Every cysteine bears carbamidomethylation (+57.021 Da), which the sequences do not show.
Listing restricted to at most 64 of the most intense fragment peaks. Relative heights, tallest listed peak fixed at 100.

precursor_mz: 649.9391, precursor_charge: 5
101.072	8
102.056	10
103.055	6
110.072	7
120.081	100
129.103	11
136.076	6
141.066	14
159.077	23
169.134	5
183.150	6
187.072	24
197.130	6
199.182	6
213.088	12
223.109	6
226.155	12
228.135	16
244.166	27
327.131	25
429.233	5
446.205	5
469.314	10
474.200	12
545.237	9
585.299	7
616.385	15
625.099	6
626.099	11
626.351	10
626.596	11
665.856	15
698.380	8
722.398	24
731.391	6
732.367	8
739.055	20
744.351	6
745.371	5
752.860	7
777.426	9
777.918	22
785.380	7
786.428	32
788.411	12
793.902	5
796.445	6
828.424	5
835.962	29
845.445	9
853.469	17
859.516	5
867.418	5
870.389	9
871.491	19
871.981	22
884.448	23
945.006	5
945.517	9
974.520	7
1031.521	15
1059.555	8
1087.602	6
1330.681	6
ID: GELNGKEGVFPDNFAVQINELDKDFPKPK [99%]
PTMs: none
Chemical formula: C147H225N37O46
Calculated mass: 3244.6404 Da
Taxon: Homo sapiens
Marked peaks:
101.072 → imm Q
102.056 → imm E
120.081 → imm F
129.103 → y1-H2O
159.077 → a2
187.072 → b2
213.088 → PD internal
226.155 → y2-H2O
228.135 → LN internal
244.166 → y2
327.131 → PDN internal
469.314 → y4
474.200 → FPDN internal
545.237 → PDNFA internal
616.385 → y5
665.856 → y11++
722.398 → y12++
739.055 → y19+++
744.351 → b14-NH3++
752.860 → b14++
777.426 → y13-H2O++
777.918 → y13-NH3++
785.380 → b8
786.428 → y13++
835.962 → y14++
859.516 → y7
867.418 → b9-NH3
871.491 → y15++
884.448 → b9
945.006 → y16++
1031.521 → b10
1059.555 → y18++

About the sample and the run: The sample was prepared from Homo sapiens. The sample: extract: whole proteome; method: triplex SILAC (light/medium/heavy), basic reversed-phase fractionation, Q Exactive; silac mix: light DMSO, medium lenalidomide 1 uM, heavy lenalidomide 10 uM; fraction: 12. Digestion of the proteins employed trypsin. The method of fragmentation was HCD.